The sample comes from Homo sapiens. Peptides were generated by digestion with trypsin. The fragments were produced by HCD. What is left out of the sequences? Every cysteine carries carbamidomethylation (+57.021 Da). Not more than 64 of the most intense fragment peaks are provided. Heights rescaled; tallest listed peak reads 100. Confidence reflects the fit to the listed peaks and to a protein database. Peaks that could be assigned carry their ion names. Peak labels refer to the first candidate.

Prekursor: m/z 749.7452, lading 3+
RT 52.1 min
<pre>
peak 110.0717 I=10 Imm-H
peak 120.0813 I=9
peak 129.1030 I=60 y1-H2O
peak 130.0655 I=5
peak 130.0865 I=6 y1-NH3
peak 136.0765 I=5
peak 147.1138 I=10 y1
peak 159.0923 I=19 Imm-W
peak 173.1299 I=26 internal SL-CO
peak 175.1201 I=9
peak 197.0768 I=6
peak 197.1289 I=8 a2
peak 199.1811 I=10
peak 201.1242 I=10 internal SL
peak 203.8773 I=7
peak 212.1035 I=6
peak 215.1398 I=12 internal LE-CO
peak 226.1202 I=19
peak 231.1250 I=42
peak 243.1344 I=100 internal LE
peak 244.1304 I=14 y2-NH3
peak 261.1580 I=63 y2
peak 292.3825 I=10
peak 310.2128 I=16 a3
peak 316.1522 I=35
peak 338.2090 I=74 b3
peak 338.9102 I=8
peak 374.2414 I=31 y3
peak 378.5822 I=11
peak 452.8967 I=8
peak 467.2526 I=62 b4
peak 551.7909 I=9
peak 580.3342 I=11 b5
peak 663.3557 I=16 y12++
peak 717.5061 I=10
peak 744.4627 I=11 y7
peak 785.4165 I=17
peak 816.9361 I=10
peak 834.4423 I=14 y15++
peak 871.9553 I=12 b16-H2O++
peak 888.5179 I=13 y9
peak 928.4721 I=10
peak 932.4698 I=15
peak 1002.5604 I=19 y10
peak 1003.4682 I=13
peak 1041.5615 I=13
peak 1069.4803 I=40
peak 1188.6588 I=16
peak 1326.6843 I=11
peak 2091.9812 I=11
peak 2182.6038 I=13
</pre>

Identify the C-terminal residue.
K = lysine.

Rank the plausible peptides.
(pyro)-QLLELVDKHWNGSGSLLLNK
Match probability: 0.99

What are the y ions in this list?
y1, y2, y3, y7, y9, y10, y12 and y15.

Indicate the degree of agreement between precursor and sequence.
Theoretical m/z 749.7426; mass error +3.5 ppm.

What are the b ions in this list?
b3, b4 and b5.

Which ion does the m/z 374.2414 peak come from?
The signal at m/z 374.2414 is annotated y3: the last 3 residues (LNK), charge 1+.